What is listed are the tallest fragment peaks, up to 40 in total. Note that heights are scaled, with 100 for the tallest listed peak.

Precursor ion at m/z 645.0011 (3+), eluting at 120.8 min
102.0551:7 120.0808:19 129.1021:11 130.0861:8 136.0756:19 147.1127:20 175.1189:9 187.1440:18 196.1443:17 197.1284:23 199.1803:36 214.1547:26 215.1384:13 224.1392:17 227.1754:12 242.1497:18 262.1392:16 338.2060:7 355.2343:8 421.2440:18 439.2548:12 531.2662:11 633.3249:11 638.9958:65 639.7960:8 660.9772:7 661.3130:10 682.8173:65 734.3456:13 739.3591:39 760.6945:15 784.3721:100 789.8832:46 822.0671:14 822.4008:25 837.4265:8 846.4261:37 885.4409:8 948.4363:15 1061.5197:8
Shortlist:
  QLLTLSSELSQARDEN(deam)K - confident, 98%
Elemental formula: C80H137N23O32; Monoisotopic mass: 1931.9800 Da; Matched intensity: 65%; Cleavages seen: 8 of 16; Species: Homo sapiens; Order taken from the database: Q1-L2, S6-E8, S10-E15
Peaks accounted for:
y1+ 147.1127
y2+ 262.1392
y8+ 948.4363
y9+ 1061.5197
y9++ 531.2662
y12++ 682.8173
y13++ 739.3591
y14++ 789.8832
y15++ 846.4261
b2+ 242.1497
b3+ 355.2343
y1-H2O+ 129.1021
y1-NH3+ 130.0861
y15-H2O++ 837.4265
b2-H2O+ 224.1392
b3-NH3+ 338.2060
b4-NH3+ 439.2548
a2+ 214.1547
p-H2O+++ 638.9958
internal-LT-CO 187.1440
internal-LT-H2O 197.1284
internal-LL-CO 199.1803
internal-LT 215.1384
internal-LL 227.1754
imm. E 102.0551

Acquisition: The sample was prepared from Homo sapiens. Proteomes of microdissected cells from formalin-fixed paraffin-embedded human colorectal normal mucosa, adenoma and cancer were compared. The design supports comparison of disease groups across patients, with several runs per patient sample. The sample: material: colorectal tissue, microdissected cells (FFPE); clinical group: adenoma. Digest: trypsin. Peptides were fragmented with HCD.